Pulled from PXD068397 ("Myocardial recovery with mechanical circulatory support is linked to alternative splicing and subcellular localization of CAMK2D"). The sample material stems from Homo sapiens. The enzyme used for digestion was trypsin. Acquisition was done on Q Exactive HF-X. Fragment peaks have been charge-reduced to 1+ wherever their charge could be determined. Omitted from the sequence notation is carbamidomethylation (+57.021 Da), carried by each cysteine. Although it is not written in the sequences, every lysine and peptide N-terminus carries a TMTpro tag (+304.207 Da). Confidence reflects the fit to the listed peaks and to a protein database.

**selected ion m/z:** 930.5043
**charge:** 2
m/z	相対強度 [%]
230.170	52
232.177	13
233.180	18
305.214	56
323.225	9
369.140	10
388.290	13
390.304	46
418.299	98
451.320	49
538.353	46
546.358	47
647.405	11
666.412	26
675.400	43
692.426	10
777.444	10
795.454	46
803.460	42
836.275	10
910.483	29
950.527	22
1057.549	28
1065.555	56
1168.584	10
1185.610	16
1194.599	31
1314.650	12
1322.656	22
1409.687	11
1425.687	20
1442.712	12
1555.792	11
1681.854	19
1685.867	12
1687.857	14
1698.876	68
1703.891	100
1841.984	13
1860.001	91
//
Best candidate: LQEQFDEQSK
ID confidence: 99%
Modifications: only the fixed ones; Formula: C69[13C]14H132N16[15N]4O27; Theoretical neutral mass: 1858.9922 Da; Matched intensity: 70%; Bonds covered: 9 of 9; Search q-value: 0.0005; Protein match: Golgin subfamily B member 1 (GOLGB1, Q14789); Species: Homo sapiens; Neutral mass: 1858.994 Da
Annotation:
cleaved tag	305.214
a1	390.304
b1	418.299
y1	451.320
y2	538.353
b2	546.358
a3	647.405
y3	666.412
b3	675.400
y4-H2O	777.444
y4	795.454
b4	803.460
y5	910.483
b5	950.527
y6	1057.549
b6	1065.555
y7-NH3	1168.584
y7	1185.610
b7	1194.599
y8	1314.650
b8	1322.656
b9	1409.687
y9-NH3	1425.687
y9	1442.712
parent	1860.001